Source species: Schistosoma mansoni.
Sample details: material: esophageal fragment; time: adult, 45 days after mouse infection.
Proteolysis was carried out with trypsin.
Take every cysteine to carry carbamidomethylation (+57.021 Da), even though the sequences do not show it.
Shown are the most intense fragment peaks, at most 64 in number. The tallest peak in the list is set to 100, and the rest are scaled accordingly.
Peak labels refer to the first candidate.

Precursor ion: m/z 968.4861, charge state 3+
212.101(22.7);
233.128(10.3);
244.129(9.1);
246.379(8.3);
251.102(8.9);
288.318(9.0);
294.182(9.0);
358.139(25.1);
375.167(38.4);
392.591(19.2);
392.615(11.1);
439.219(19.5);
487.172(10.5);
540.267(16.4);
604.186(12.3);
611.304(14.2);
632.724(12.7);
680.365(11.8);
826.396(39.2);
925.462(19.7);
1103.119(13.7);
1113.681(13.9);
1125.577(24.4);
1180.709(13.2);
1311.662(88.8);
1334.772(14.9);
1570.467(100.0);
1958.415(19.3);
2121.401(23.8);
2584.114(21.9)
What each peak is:
- b2, 212.101
- int(DK), 244.129
- b3-NH3, 358.139
- b3, 375.167
- y3, 439.219
- y4, 540.267
- y5, 611.304
- y7, 826.396
- y8, 925.462
- y10, 1125.577
- y11, 1311.662
Possible identities:
  NPYYCPTINLDKIWSLVSQATYEK [90%]
Explained intensity: 48% | Protein: Large ribosomal subunit protein uL15 (A0A5K4F6K1) | Residues: 67-90 | Protein's organism: Schistosoma mansoni